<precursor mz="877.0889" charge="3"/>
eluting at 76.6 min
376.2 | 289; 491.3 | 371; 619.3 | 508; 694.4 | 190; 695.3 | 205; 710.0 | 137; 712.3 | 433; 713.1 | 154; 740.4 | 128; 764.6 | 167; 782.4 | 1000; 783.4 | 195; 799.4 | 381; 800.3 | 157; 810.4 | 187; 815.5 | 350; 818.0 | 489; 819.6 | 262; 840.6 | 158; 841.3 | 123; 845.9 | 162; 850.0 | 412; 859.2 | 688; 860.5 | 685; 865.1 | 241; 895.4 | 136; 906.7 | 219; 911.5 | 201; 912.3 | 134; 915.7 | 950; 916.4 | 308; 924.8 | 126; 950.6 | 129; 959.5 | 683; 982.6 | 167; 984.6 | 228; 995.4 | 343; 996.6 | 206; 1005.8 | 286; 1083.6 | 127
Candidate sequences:
#1 QGSPDQVSPVSEM(ox)TSTSLYQDK(tmt) 99%
Modifications: oxidation on M13 and a TMT 6/10/11-plex tag on K22
Theoretical neutral mass: 2628.2428 Da
Precursor mass error: +0.8 ppm
Explained intensity: 57%
Bonds covered: 11 of 21
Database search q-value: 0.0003
Protein match: Microtubule-associated protein 1B (MAP1B, P46821)
Protein positions: 1436-1457
Interpreted peaks:
376.2 | 289 = y1; 491.3 | 371 = y2; 619.3 | 508 = y3; 694.4 | 190 = none; 695.3 | 205 = b7-17; 710.0 | 137 = y10^2; 712.3 | 433 = b7; 713.1 | 154 = b7 iso1; 740.4 | 128 = none; 764.6 | 167 = none; 782.4 | 1000 = y4; 783.4 | 195 = y4 iso1; 799.4 | 381 = b8; 800.3 | 157 = b8 iso1; 810.4 | 187 = none; 815.5 | 350 = b16-18^2; 818.0 | 489 = y12^2; 819.6 | 262 = none; 840.6 | 158 = none; 841.3 | 123 = none; 845.9 | 162 = none; 850.0 | 412 = none; 859.2 | 688 = none; 860.5 | 685 = none; 865.1 | 241 = none; 895.4 | 136 = y5; 906.7 | 219 = none; 911.5 | 201 = none; 912.3 | 134 = none; 915.7 | 950 = none; 916.4 | 308 = y14^2; 924.8 | 126 = b18^2; 950.6 | 129 = y15-18^2; 959.5 | 683 = y15^2; 982.6 | 167 = y6; 984.6 | 228 = none; 995.4 | 343 = b10; 996.6 | 206 = none; 1005.8 | 286 = b19^2; 1083.6 | 127 = y7

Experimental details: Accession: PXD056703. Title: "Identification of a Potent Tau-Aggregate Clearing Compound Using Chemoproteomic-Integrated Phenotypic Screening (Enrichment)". Taxonomy: Homo sapiens. The proteins had been digested by trypsin. The instrument was Orbitrap Fusion Lumos, and the fragmentation method was CID. Fragment masses are of low resolution, good to about 0.5 m/z.